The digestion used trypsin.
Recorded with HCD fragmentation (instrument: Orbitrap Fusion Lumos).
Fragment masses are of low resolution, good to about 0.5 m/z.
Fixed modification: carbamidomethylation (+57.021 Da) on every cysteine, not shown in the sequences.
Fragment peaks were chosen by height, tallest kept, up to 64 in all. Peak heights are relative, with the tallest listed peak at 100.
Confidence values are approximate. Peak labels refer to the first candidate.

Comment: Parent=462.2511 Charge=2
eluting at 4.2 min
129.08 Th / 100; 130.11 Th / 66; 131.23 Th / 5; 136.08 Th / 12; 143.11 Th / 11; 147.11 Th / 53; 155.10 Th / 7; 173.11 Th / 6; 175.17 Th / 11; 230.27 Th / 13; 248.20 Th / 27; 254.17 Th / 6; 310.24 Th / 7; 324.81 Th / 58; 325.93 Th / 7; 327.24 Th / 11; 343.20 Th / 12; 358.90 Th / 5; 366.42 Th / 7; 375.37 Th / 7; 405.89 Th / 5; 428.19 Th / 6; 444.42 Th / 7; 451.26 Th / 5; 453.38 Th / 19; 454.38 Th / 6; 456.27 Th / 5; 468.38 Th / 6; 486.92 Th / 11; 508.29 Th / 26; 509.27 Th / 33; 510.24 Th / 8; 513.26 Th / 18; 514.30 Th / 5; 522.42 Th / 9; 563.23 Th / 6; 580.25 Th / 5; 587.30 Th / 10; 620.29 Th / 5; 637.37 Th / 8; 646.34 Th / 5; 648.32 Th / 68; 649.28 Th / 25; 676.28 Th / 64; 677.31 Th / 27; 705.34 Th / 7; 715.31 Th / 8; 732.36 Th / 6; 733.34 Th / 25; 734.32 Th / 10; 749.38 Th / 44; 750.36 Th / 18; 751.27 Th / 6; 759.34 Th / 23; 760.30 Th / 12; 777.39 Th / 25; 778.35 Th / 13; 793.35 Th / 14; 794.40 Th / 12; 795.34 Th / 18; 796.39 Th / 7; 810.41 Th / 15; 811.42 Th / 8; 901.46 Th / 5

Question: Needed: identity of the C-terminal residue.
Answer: K (lysine).

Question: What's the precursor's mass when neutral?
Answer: With 1.00728 as the proton mass, (m/z − 1.00728) × 2 = 922.488 Da.

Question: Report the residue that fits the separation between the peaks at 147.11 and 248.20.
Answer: Here the gap is 101.09, a match for threonine (T) with its residue mass of 101.05.

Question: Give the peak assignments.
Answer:
147.11  y1
248.20  y2
468.38  y4
810.41  y7
405.89  y7++
327.24  b3
456.27  b4
513.26  b5
676.28  b6
777.39  b7
129.08  y1-H2O
451.26  y4-NH3
580.25  y5-NH3
793.35  y7-NH3
310.24  b3-NH3
759.34  b7-H2O
143.11  a2
453.38  parent-H2O++
136.08  Imm-Y
514.30  b5 M+1
677.31  b6 M+1
760.30  b7-H2O M+1
778.35  b7 M+1
811.42  y7 M+1

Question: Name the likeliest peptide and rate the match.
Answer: LGREGYTK, probability 0.99

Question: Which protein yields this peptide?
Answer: Glutamate decarboxylase alpha (gadA, P58228), residues 334 to 341 (other genes whose proteins hold it: 1).

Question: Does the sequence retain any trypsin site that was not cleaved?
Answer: 1 found, after R3.

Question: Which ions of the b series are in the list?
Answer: b3, b4, b5, b6 and b7.